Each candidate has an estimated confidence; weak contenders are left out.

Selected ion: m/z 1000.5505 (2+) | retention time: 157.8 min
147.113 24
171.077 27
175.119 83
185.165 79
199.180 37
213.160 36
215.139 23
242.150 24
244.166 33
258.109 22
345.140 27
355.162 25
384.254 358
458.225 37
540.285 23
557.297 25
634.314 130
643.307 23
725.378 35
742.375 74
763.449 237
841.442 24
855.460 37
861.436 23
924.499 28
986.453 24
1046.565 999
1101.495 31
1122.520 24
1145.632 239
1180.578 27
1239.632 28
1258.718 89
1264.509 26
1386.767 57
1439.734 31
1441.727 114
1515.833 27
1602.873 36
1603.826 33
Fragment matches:
175.119  y1
763.449  y7
1046.565  y10
1145.632  y11
1258.718  y12
1386.767  y13
1515.833  y14
213.160  b2
742.375  b7
855.460  b8
185.165  a2
242.150  internal-QL
258.109  internal-EQ
345.140  internal-QSE
458.225  internal-SEQL
Proposed sequence: IVGQSEQLVPADGILYAAR 99%
Modified residues: none
Chemical formula: C89H146N24O28
Monoisotopic mass: 1999.0738 Da
Mass error: +6.3 ppm
Backbone bonds with an ion: 8 of 18
Protein: Thymidine phosphorylase (TYMP, P19971)
Position in protein: 184-202
Taxon: Homo sapiens
Measured neutral mass: 1999.086 Da

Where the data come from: The sample under study is from Homo sapiens. Experimental condition: material: colon mucosa biopsy; clinical group: rheumatoid arthritis, gastrointestinal healthy; method: label-free LC-MS/MS, Q Exactive Plus, positive DDA. Fragmentation was done with HCD.